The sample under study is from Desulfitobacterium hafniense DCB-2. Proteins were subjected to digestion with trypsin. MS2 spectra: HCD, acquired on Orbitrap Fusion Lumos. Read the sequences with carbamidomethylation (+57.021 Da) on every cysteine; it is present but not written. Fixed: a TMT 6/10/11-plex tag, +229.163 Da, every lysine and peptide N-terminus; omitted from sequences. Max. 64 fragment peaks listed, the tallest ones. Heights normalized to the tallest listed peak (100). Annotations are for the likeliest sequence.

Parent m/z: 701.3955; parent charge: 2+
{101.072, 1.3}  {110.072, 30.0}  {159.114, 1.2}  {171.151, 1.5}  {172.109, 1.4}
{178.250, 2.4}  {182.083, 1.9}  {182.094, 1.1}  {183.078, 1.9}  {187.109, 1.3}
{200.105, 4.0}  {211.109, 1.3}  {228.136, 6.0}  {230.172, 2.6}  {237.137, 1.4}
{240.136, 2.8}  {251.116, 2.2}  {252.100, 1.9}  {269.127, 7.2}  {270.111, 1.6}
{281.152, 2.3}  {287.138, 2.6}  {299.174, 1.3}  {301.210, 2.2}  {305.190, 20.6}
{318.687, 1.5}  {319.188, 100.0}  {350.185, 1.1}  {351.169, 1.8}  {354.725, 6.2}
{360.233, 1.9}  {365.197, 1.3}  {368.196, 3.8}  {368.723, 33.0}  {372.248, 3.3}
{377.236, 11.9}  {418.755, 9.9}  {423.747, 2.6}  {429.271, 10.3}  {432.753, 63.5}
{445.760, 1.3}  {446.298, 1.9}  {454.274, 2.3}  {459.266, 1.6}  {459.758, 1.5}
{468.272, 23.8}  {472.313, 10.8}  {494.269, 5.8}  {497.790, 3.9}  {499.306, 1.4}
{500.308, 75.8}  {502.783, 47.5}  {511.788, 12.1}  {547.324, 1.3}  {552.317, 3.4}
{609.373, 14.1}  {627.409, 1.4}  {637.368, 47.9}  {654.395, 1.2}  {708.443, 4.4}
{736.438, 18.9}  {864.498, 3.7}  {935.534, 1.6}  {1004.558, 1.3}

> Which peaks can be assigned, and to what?
mz,ion
182.083,y1
281.152,y2
301.210,b1
372.248,b2
429.271,b3
500.308,b4
637.368,b5
736.438,b6
368.723,b6^2
864.498,b7
432.753,b7^2
935.534,b8
468.272,b8^2
511.788,b9^2
423.747,b7-H2O^2
459.266,b8-H2O^2
459.758,b8-NH3^2
1004.558,b9-H2O
502.783,b9-H2O^2
552.317,b10-H2O^2
472.313,a4
609.373,a5
708.443,a6
159.114,internal-SV-CO
172.109,internal-QA-CO
187.109,internal-SV
200.105,internal-QA
228.136,internal-VQ
237.137,internal-HV
269.127,internal-QAS-H2O
287.138,internal-QAS
299.174,internal-VQA
365.197,internal-HVQ
101.072,Q immonium
110.072,H immonium
230.172,intact tag

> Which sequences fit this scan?
AAGAHVQASVVY, 99%